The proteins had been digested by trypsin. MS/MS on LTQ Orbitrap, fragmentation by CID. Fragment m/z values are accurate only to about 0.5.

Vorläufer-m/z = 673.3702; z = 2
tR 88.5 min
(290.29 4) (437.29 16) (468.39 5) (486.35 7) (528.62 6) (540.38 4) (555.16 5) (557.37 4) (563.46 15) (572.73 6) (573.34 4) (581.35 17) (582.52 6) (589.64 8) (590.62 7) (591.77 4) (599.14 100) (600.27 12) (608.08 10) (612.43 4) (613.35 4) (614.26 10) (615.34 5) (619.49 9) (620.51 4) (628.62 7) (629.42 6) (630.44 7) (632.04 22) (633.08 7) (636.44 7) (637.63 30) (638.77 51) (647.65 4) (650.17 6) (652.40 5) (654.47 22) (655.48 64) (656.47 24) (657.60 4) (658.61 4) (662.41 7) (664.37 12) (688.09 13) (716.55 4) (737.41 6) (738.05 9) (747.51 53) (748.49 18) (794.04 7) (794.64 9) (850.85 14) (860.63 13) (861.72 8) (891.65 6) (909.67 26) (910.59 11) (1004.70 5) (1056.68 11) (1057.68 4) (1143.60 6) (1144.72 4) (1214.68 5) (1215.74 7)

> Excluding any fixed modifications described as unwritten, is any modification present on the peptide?
No reportable modification.

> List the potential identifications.
EVLGSLPNVFSAL [99%]

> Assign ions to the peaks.
747.51 → y7
909.67 → b9
748.49 → y7 iso1
581.35 → b6-H2O
437.29 → y4
860.63 → y8
664.37 → parent-H2O 2+
910.59 → b9 iso1
1056.68 → b10
861.72 → y8 iso1
486.35 → b5
582.52 → b6-H2O iso1
1143.60 → b11
891.65 → b9-H2O
1004.70 → y10
1214.68 → b12
468.39 → b5-H2O
1144.72 → b11 iso1
1057.68 → b10 iso1
290.29 → y3

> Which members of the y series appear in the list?
y3, y4, y7, y8 and y10.

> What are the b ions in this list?
b5, b9, b10, b11 and b12.

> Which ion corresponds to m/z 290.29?
Ion y3 is the peak at m/z 290.29: the last 3 residues (SAL), charge 1+.